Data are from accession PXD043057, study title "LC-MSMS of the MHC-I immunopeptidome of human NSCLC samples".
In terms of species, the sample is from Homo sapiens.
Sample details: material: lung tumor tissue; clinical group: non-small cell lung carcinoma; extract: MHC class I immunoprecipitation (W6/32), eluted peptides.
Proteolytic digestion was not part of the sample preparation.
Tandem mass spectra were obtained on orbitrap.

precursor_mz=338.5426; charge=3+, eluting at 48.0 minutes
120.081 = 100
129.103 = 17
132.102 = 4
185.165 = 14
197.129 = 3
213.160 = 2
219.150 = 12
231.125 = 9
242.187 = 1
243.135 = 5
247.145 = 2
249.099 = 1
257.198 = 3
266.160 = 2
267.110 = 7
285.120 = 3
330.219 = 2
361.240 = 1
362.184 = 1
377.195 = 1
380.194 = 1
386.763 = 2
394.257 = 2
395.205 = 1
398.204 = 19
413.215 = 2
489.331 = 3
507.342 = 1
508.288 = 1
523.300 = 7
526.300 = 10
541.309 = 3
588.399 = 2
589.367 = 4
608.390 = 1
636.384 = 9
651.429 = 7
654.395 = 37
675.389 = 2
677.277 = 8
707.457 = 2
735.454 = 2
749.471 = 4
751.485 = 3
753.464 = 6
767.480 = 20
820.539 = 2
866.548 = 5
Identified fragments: y1 at 132.102, y3 at 398.204, y4 at 526.300, y5 at 654.395, y6 at 767.480, y7 at 866.548, b2 at 247.145, y2-H2O at 243.135, y3-H2O at 380.194, y4-H2O at 508.288, y5-H2O at 636.384, y6-H2O at 749.471, a2 at 219.150, int(VI-CO) at 185.165, int(VI) at 213.160, int(IK) at 242.187, int(HE-H2O) at 249.099, int(KK) at 257.198, int(KH) at 266.160, int(HE) at 267.110, int(KHE-H2O) at 377.195, int(KKH) at 394.257, int(KHE) at 395.205, int(IKKH) at 507.342, int(KKHE) at 523.300, imm F at 120.081
Putative peptide: FVIKKHEL - 99%
PTMs: none
Mass error: -1.0 ppm
Explained intensity: 76%
Bonds covered: 6 of 7
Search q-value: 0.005
From protein: General transcription factor II-I (GTF2I, P78347)
Order not fixed by the main ion series: H6-E7